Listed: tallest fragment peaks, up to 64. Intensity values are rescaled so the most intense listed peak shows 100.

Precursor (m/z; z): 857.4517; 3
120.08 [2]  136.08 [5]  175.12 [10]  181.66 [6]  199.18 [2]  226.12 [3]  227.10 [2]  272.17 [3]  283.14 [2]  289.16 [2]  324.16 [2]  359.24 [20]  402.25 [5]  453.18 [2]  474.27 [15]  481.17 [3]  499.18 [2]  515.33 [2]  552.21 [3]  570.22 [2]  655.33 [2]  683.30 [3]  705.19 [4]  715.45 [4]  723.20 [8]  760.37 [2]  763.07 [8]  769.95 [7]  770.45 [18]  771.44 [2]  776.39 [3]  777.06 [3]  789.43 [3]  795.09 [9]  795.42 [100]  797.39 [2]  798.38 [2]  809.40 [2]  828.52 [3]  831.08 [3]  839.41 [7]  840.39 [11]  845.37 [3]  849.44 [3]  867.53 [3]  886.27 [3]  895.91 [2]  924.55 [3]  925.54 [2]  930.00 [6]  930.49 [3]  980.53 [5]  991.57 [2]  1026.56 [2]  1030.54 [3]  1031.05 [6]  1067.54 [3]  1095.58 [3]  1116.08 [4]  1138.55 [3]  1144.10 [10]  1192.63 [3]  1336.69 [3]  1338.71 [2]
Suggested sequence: not identified

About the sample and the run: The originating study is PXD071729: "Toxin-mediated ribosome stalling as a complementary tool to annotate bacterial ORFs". The specimen is from Mycobacterium tuberculosis H37Rv. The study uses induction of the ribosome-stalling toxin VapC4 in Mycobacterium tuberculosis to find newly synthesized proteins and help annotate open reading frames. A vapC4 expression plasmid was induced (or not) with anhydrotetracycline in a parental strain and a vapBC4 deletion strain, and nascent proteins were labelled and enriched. The sample was digested using trypsin. Mass spectrometer used: Orbitrap Eclipse.